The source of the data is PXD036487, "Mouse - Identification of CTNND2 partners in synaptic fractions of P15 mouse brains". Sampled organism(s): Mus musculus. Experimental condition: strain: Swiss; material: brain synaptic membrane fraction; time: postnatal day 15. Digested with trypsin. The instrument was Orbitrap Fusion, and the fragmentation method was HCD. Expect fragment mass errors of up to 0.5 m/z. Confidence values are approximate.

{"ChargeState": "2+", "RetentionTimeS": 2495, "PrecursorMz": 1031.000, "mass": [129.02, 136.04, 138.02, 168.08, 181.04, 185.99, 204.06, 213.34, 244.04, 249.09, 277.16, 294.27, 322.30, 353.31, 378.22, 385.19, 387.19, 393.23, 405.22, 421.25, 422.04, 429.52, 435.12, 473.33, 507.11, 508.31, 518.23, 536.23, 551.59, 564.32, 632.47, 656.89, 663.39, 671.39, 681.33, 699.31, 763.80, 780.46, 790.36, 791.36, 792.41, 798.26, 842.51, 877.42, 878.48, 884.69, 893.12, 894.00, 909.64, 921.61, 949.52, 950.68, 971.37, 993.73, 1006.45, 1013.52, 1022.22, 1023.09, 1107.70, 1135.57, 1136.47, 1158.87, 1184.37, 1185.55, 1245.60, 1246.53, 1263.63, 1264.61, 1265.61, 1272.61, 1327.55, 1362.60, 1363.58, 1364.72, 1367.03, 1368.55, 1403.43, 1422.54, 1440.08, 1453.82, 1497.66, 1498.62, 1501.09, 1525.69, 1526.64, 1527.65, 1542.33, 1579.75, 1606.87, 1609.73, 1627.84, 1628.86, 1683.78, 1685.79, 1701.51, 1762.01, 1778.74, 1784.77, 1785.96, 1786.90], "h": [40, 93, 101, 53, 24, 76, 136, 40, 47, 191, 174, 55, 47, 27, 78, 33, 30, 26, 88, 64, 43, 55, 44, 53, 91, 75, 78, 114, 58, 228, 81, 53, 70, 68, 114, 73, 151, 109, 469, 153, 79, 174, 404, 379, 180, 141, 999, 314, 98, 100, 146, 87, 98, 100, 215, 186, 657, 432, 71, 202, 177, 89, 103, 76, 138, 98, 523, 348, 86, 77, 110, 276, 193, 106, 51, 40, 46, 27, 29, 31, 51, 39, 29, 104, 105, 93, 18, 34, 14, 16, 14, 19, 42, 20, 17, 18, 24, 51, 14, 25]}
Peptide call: YLTGTYVQEESPEGGRFK, probability 0.99
Modified residues: none
Elemental formula: C92H137N23O31
Theoretical neutral mass: 2059.9851 Da
Matched intensity: 64%
Bonds covered: 14 of 17
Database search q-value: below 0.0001
Assigned peaks: 129.02 (y1-H2O), 249.09 (a2), 277.16 (b2), 294.27 (y2), 378.22 (b3), 435.12 (b4), 518.23 (b5-H2O), 536.23 (b5), 564.32 (y5), 632.47 (y11++), 671.39 (a6), 681.33 (b6-H2O), 699.31 (b6), 763.80 (y13++), 780.46 (b7-H2O), 790.36 (y7), 791.36 (y7 isotope), 798.26 (b7), 842.51 (y15++), 877.42 (y8), 878.48 (y8 isotope), 893.12 (y16++), 949.52 (y17++), 1006.45 (y9), 1022.22 (precursor-H2O++), 1135.57 (y10), 1136.47 (y10 isotope), 1245.60 (y11-H2O), 1263.63 (y11), 1264.61 (y11 isotope), 1362.60 (y12), 1363.58 (y12 isotope), 1368.55 (b12), 1497.66 (b13), 1498.62 (b13 isotope), 1525.69 (y13), 1526.64 (y13 isotope), 1609.73 (y14-NH3), 1683.78 (y15), 1784.77 (y16), 1785.96 (y16 isotope)